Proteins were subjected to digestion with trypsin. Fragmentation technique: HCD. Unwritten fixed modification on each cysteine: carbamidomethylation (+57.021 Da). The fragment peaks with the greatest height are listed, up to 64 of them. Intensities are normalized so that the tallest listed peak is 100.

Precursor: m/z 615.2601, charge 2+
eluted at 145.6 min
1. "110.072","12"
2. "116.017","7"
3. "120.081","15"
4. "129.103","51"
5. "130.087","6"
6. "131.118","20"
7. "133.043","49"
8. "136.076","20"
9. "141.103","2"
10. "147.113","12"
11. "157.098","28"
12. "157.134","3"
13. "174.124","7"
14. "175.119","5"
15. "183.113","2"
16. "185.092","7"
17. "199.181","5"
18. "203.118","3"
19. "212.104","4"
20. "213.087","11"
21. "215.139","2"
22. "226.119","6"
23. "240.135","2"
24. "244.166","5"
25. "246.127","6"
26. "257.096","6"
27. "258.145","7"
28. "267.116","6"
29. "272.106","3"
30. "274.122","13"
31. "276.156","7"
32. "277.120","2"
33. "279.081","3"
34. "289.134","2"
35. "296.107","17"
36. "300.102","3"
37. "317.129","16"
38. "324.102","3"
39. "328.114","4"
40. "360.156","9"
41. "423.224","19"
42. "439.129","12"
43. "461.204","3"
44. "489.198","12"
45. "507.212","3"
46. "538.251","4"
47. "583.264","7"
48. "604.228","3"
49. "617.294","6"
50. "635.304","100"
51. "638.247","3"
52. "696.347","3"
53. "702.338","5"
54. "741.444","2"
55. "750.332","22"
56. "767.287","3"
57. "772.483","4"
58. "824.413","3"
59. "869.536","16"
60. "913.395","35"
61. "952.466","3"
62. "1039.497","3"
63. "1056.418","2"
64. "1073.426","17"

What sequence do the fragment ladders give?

A precursor at m/z 615.2601 with charge 2+ means a neutral mass of 1228.506 Da.

y ions, from the C-terminus, starting at water plus a proton (19.018):
y1 147.113: +128.095 = K
y2 276.156: +129.043 = E
y3 423.224: +147.068 = F
y4 538.251: +115.027 = D
y5 635.304: +97.053 = P
y6 750.332: +115.028 = D
y7 913.395: +163.063 = Y
y8 1073.426: +160.031 = C(+57.02)
The gap from the last y ion to the whole peptide (MH+) is 156.09, which corresponds to tentatively R, or G + V, order unknown

b series, N-terminal residue first, counted from a proton (1.007):
b? 157.098: +156.091 = tentatively R, or G + V, order unknown
b? 317.129: +160.031 = C(+57.02)

So far the sequence reads (156.091 Da)CYDPDFEK, with masses in place of the unread parts.

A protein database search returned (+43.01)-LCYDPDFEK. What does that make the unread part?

The gap of 156.091 is (+43.01)-L, calculated 156.090.
Peptide mass: 1228.507 Da (calculated).

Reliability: confident, 99%
Annotated peaks: 120.08 is imm F, 129.10 is a1, 130.09 is y1-NH3, 133.04 is imm C(cam), 136.08 is imm Y, 147.11 is y1, 157.10 is b1, 185.09 is int(DP-CO), 213.09 is int(DP), 258.15 is y2-H2O, 276.16 is y2, 277.12 is int(FE), 289.13 is a2, 296.11 is int(CY-CO), 317.13 is b2, 324.10 is int(CY), 328.11 is int(DPD), 360.16 is int(PDF), 423.22 is y3, 439.13 is int(CYD), 489.20 is int(PDFE), 538.25 is y4, 617.29 is y5-H2O, 635.30 is y5, 750.33 is y6, 913.40 is y7, 1073.43 is y8